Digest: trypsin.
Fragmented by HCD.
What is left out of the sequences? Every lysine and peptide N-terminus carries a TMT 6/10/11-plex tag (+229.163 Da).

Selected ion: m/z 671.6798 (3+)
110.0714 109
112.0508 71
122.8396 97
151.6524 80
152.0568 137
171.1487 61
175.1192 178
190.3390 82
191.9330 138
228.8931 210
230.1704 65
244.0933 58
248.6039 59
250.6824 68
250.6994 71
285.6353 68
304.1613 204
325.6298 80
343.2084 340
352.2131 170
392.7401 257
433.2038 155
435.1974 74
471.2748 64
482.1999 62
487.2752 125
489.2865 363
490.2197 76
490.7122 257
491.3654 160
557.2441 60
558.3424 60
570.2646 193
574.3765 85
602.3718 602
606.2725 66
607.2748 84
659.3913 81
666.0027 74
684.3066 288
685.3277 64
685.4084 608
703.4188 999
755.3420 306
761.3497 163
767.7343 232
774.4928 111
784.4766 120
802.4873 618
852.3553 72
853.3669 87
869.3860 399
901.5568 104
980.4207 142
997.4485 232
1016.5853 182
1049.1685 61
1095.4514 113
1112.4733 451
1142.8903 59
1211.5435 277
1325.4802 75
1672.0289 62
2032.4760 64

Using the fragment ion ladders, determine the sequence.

The precursor's neutral mass is 2012.018 Da, given m/z 671.6798 and charge 3+.

Here is the y series, read from the C-terminus and starting from water plus a proton (19.018):
y1 175.1192: +156.1014 = R
y2 304.1613: +129.0421 = E
y3 433.2038: +129.0425 = E
y4 570.2646: +137.0608 = H
y5 684.3066: +114.0420 = N
y6 755.3420: +71.0354 = A
y7 869.3860: +114.0440 = N
y8 997.4485: +128.0625 = Q
y9 1112.4733: +115.0248 = D
y10 1211.5435: +99.0702 = V
The last y ion falls 801.48 short of MH+, which corresponds to an open gap

b series read N-terminus first; origin at a proton (1.007):
b? 489.2865: +488.2792 = a gap that fits C + R, or M + Q, after taking off the terminal +229.16 (order open)
b? 602.3718: +113.0853 = L/I
b? 703.4188: +101.0470 = T
b? 802.4873: +99.0685 = V
b? 901.5568: +99.0695 = V
b? 1016.5853: +115.0285 = D

What the steps support is [488.2792 Da]LTVVDQNANHEER; they leave the rest open. Leu and Ile weigh the same, so both are written L.

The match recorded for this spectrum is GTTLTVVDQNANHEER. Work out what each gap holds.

[+229.1629]-GTT accounts for the 488.2792 gap (calc. 488.280).
Peptide mass: 2012.013 Da (calculated).

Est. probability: 0.99
Peaks accounted for: 110.0714 = immonium H, 175.1192 = y1, 230.1704 = cleaved tag, 244.0933 = internal DQ, 285.6353 = y4^2, 304.1613 = y2, 433.2038 = y3, 435.1974 = y7^2, 471.2748 = b3-H2O, 489.2865 = b3, 490.2197 = y8-H2O^2, 490.7122 = y8-NH3^2, 570.2646 = y4, 574.3765 = a4, 602.3718 = b4, 606.2725 = y10^2, 666.0027 = parent-NH3^3, 684.3066 = y5, 685.4084 = b5-H2O, 703.4188 = b5, 755.3420 = y6, 774.4928 = a6, 784.4766 = b6-H2O, 802.4873 = b6, 852.3553 = y7-NH3, 869.3860 = y7, 901.5568 = b7, 980.4207 = y8-NH3, 997.4485 = y8, 1016.5853 = b8, 1095.4514 = y9-NH3, 1112.4733 = y9, 1211.5435 = y10